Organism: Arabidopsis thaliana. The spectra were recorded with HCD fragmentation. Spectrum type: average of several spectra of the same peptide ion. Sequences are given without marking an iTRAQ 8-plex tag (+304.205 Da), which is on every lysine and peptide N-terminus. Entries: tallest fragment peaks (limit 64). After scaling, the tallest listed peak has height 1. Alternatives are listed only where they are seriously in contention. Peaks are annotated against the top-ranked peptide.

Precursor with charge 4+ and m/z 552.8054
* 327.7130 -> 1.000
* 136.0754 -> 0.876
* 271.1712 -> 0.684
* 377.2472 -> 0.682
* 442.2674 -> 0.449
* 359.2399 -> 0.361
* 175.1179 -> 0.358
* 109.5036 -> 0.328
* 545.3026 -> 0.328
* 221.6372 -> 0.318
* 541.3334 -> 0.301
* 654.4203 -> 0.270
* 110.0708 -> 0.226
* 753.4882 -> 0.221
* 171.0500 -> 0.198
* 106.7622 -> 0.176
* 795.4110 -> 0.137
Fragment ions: y1 +R at 175.1179 | y3 +AL at 359.2399 | y5 +AD at 545.3026 | b1 +H at 442.2674 | b1(2+) at 221.6372 | b2 +V at 541.3334 | b2(2+) at 271.1712 | b3 +L at 654.4203 | b3(2+) at 327.7130 | b4 +V at 753.4882 | b4(2+) at 377.2472 | imm(H) at 110.0708 | imm(Y) at 136.0754
Leading candidate: HVLVILTDMSSYADALR
Match probability: 0.99
Modifications: only the fixed ones; Chemical formula: C91[13C]7H162N25[15N]O29S; Theoretical neutral mass: 2207.1927 Da; Cleavages seen: 7 of 16; Residues the ladder does not order: I5-Y12, A13-D14, A15-L16